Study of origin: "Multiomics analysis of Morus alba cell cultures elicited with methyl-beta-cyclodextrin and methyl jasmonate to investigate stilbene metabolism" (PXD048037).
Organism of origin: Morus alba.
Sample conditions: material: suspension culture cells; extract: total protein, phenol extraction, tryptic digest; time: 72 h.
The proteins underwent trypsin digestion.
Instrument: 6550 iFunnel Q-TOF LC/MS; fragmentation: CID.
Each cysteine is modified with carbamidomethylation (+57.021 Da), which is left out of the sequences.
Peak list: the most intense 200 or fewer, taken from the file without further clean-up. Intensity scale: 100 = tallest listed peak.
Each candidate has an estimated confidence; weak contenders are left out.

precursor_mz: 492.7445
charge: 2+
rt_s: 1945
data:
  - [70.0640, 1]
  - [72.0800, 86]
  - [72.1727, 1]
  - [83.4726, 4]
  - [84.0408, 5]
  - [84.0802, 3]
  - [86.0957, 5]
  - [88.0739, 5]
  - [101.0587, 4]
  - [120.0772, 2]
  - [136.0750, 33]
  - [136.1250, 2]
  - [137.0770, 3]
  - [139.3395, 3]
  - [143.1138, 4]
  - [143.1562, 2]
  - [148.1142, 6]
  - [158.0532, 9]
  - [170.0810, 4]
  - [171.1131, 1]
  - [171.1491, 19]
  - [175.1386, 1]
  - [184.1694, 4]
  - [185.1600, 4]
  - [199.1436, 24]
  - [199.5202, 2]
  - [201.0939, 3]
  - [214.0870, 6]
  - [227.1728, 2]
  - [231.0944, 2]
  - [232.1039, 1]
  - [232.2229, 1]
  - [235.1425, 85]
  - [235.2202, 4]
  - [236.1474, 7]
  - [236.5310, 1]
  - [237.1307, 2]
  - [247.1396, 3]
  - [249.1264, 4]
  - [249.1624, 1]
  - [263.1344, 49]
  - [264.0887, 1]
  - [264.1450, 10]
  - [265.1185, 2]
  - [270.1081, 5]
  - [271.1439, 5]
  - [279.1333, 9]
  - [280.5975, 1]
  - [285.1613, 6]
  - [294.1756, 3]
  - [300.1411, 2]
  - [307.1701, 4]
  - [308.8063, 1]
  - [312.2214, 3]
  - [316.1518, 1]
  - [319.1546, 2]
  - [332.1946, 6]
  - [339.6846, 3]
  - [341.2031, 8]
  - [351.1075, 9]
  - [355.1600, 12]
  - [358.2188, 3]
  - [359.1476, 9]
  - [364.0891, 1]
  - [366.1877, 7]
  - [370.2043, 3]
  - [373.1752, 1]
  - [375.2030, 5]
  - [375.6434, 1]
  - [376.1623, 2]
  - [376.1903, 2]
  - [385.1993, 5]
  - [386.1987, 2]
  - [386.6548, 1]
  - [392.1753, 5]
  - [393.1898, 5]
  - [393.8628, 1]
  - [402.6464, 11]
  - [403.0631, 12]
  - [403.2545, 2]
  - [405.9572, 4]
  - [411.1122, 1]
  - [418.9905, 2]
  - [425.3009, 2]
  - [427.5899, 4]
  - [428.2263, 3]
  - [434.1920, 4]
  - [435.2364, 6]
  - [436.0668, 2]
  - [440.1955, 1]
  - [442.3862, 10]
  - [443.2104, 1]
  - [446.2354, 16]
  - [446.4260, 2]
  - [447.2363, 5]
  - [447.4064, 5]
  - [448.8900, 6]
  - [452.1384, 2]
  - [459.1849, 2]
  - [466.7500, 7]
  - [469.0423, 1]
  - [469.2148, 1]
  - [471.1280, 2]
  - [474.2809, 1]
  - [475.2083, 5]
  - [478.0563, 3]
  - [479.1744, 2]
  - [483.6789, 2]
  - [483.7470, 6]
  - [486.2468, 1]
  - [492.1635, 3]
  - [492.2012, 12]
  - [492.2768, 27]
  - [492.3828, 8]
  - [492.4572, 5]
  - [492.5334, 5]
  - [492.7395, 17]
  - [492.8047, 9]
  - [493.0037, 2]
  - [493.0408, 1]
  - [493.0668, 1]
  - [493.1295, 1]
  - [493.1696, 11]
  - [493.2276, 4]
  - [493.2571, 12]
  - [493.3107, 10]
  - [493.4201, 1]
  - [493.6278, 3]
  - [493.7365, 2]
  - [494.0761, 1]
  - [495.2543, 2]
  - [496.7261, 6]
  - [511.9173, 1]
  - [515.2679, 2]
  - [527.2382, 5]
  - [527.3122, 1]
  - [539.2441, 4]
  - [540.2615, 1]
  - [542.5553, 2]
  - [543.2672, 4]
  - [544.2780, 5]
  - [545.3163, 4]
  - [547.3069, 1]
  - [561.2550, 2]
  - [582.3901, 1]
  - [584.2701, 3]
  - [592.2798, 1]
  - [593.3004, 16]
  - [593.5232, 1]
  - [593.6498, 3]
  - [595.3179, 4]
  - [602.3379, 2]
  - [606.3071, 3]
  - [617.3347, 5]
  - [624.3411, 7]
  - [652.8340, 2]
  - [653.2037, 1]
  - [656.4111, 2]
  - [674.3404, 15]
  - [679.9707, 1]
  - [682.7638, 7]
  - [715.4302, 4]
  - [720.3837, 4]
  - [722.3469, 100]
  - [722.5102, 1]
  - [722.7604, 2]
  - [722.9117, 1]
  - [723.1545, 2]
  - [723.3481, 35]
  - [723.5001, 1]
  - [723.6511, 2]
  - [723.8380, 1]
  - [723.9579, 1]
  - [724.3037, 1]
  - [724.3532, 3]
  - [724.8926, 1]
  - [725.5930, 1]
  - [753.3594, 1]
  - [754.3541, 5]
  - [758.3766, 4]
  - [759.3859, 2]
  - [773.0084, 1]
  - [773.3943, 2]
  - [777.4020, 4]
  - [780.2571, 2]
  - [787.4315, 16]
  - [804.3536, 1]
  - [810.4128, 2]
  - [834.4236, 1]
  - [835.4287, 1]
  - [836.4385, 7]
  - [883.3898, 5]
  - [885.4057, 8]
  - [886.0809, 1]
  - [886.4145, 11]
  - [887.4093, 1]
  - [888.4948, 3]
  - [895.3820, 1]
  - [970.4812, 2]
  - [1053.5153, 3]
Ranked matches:
#1 VYVETM[Oxidation]AR (prob. 55%)
Peak identities: 72.0800 [immonium V]; 136.0750 [immonium Y]; 137.0770 [immonium Y isotope]; 235.1425 [a2]; 236.1474 [a2 isotope]; 263.1344 [b2]; 376.1623 [y3-NH3]; 393.1898 [y3]; 443.2104 [y7++]; 483.7470 [parent-H2O++]; 493.2276 [YVET internal]; 722.3469 [y6]; 885.4057 [y7]